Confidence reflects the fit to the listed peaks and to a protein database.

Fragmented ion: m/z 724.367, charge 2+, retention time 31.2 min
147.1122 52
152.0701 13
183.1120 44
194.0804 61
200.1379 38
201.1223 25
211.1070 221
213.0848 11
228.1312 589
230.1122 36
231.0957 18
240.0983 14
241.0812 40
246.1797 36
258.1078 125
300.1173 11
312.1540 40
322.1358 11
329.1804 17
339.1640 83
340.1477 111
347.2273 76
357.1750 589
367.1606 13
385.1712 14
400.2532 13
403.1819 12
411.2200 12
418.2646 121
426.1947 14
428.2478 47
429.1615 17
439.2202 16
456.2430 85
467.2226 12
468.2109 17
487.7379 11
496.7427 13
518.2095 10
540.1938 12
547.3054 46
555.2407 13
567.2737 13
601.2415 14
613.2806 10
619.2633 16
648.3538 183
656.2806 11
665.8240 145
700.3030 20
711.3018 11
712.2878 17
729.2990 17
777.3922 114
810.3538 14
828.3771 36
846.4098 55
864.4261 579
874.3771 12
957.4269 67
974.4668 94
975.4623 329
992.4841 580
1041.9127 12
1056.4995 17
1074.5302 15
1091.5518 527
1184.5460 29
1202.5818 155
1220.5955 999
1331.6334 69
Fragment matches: 147.1122 = y1 | 183.1120 = int. TV-H2O | 200.1379 = a2 | 201.1223 = int. TV | 211.1070 = b2-NH3 | 213.0848 = int. ET-H2O | 228.1312 = b2 | 230.1122 = int. QE-CO | 231.0957 = int. ET | 240.0983 = int. QE-H2O | 246.1797 = y2 | 258.1078 = int. QE | 329.1804 = a3 | 339.1640 = b3-H2O | 340.1477 = b3-NH3 | 347.2273 = y3 | 357.1750 = b3 | 400.2532 = y4-H2O | 403.1819 = int. TEAT | 418.2646 = y4 | 428.2478 = a4 | 439.2202 = b4-NH3 | 456.2430 = b4 | 487.7379 = y9-H2O++ | 496.7427 = y9++ | 547.3054 = y5 | 567.2737 = b5-NH3 | 648.3538 = y6 | 665.8240 = y12-H2O++ | 777.3922 = y7 | 846.4098 = y8-H2O | 864.4261 = y8 | 974.4668 = y9-H2O | 975.4623 = y9-NH3 | 992.4841 = y9 | 1074.5302 = y10-NH3 | 1091.5518 = y10 | 1184.5460 = b11-H2O | 1202.5818 = y11-H2O | 1220.5955 = y11 | 1331.6334 = y12-NH3
Suggested sequence: VQEVQSETEATVK - very strong
Modifications: none | Chemical formula: C60H102N16O25 | Calculated mass: 1446.7202 Da | Backbone bonds with an ion: 11 of 12 | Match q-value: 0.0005 | From protein: Alpha,alpha-trehalose-phosphate synthase [UDP-forming] 5 (TPS5, O23617) | Location: 386-398 | Taxon: Arabidopsis thaliana | Measured neutral mass: 1446.719 Da | Stretches of unproven order: V1-Q2

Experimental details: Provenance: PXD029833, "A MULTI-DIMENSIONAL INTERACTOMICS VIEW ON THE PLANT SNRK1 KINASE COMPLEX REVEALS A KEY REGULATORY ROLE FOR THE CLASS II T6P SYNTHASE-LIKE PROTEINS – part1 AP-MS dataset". The sample was sourced from Arabidopsis thaliana. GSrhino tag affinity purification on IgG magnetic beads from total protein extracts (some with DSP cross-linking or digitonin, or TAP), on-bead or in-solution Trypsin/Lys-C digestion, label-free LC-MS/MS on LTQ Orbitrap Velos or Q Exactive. The protease used was trypsin.